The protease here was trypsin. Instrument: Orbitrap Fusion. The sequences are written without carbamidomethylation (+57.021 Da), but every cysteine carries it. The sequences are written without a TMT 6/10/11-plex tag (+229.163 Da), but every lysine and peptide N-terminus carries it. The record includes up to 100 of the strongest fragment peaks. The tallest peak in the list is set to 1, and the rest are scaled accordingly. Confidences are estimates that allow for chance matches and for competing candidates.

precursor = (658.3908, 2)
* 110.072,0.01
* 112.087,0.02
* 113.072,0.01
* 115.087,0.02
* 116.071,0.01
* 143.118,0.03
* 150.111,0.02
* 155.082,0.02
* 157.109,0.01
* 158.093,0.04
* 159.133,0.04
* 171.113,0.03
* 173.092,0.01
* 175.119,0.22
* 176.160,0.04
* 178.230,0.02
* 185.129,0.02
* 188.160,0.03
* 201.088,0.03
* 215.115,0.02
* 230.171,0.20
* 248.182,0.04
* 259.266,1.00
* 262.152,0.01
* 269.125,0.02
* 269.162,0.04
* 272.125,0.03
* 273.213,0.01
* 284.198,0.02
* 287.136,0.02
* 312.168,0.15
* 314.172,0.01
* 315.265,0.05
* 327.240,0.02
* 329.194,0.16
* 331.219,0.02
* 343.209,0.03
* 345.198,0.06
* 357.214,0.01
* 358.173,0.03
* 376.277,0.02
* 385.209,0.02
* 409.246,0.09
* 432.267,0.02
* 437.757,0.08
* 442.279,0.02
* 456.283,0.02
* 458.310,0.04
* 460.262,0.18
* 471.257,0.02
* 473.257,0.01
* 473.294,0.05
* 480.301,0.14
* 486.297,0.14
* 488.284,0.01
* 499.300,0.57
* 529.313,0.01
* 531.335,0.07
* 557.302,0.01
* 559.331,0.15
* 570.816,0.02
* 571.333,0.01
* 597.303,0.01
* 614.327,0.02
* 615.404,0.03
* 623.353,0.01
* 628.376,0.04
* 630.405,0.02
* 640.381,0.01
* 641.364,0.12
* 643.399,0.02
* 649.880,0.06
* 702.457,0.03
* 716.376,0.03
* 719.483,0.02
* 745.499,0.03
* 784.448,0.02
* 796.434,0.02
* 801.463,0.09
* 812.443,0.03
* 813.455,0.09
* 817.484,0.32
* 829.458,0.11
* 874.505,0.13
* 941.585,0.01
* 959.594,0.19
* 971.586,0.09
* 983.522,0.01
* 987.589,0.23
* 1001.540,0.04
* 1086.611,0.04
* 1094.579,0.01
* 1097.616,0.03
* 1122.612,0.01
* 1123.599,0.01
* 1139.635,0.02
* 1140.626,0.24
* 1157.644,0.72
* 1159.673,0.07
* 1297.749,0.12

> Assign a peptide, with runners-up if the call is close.
#1 DKDGIPGR (0.99)

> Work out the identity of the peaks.
immonium R-NH3: 112.087
y1-H2O: 157.109
y1-NH3: 158.093
y1: 175.119
y2-NH3: 215.115
tag ion: 230.171
y3-NH3: 312.168
y3: 329.194
b1: 345.198
b4²⁺: 437.757
y4: 442.279
y7²⁺: 486.297
y5: 499.300
b7²⁺: 571.333
y6-NH3: 597.303
y6: 614.327
internal KDGI: 643.399
precursor-NH3²⁺: 649.880
b2: 702.457
b3: 817.484
b4: 874.505
a5: 959.594
y7: 971.586
b5: 987.589